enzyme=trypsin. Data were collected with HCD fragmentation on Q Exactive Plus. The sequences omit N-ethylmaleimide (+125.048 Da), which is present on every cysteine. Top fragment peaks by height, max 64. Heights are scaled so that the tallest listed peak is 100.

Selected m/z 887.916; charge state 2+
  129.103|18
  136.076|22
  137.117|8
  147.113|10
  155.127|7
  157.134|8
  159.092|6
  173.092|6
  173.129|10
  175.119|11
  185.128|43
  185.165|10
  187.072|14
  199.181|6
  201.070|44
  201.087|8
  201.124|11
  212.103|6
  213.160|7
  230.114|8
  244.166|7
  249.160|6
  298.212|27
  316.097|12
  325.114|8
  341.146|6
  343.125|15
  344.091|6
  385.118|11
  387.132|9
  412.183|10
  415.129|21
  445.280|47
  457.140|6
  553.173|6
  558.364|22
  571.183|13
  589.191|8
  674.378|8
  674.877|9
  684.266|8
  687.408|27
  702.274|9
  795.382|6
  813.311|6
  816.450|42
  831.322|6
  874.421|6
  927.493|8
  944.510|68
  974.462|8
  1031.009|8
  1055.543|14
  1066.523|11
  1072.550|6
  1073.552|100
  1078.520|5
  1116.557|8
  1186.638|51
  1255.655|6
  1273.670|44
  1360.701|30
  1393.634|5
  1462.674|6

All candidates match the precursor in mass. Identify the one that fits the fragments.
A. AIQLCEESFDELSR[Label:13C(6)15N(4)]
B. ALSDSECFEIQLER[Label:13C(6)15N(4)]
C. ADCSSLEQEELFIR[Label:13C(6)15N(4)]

Select C (ADCSSLEQEELFIR[Label:13C(6)15N(4)]). Compare the matched b and y ions: 1 for A, 3 for B and 16 for C.

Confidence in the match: 0.99
Explained peaks: 185.128 -> y1 | 298.212 -> y2 | 445.280 -> y3 | 558.364 -> y4 | 687.408 -> y5 | 816.450 -> y6 | 944.510 -> y7 | 1073.552 -> y8 | 1186.638 -> y9 | 1273.670 -> y10 | 1360.701 -> y11 | 187.072 -> b2 | 415.129 -> b3 | 589.191 -> b5 | 702.274 -> b6 | 831.322 -> b7 | 1055.543 -> y8-H2O | 1255.655 -> y10-H2O | 571.183 -> b5-H2O | 684.266 -> b6-H2O | 813.311 -> b7-H2O | 387.132 -> a3 | 173.129 -> int. SL-CO | 201.124 -> int. SL | 316.097 -> int. CS | 344.091 -> int. DC